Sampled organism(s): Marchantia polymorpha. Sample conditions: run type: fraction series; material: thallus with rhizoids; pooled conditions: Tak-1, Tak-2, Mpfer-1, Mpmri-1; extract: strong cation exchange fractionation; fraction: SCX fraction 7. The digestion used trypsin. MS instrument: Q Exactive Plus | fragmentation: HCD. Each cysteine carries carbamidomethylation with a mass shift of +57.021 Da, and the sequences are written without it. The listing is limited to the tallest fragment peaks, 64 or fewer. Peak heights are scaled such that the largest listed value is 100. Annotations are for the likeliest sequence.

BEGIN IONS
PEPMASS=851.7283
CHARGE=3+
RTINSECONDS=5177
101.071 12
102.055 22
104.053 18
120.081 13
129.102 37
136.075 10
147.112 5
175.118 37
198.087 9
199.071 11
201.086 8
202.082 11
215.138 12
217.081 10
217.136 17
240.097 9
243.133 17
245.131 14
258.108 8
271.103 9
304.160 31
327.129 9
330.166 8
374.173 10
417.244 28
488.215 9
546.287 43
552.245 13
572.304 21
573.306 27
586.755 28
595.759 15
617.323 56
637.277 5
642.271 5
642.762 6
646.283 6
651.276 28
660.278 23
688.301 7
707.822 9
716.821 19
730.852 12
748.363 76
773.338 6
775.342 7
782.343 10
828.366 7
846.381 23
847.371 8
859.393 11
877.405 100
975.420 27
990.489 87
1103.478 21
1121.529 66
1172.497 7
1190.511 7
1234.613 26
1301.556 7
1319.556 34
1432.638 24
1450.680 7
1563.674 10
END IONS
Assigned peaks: 175.12 y1, 304.16 y2, 417.24 y3, 546.29 y4, 617.32 y5, 748.36 y6, 877.41 y7, 990.49 y8, 1121.53 y9, 1234.61 y10, 1450.68 y12, 775.34 b7, 846.38 b8, 975.42 b9, 488.22 b9 2+, 1103.48 b10, 552.25 b10 2+, 1190.51 b11, 595.76 b11 2+, 1319.56 b12, 660.28 b12 2+, 1432.64 b13, 716.82 b13 2+, 1563.67 b14, 782.34 b14 2+, 859.39 y7-H2O, 828.37 b8-H2O, 1172.50 b11-H2O, 586.76 b11-H2O 2+, 1301.56 b12-H2O, 651.28 b12-H2O 2+, 707.82 b13-H2O 2+, 773.34 b14-H2O 2+, 199.07 SE-H2O internal, 201.09 AE internal, 215.14 EL-CO internal, 217.08 SE internal, 217.14 LM-CO internal, 240.10 EQ-H2O internal, 243.13 EL internal, 245.13 LM internal, 258.11 EQ internal, 330.17 SEL internal, 374.17 ELM internal, 101.07 Q immonium, 102.06 E immonium, 104.05 M immonium
Best candidate: KLSDEDSAEQSELMLEMAELER, 99%
Chemical formula: C104H173N27O43S2
Error: +0.3 ppm
Share of listed intensity explained: 84%
Bonds covered: 15 of 21
Measured neutral mass: 2552.163 Da
Order not shown by the fragments: K1-S7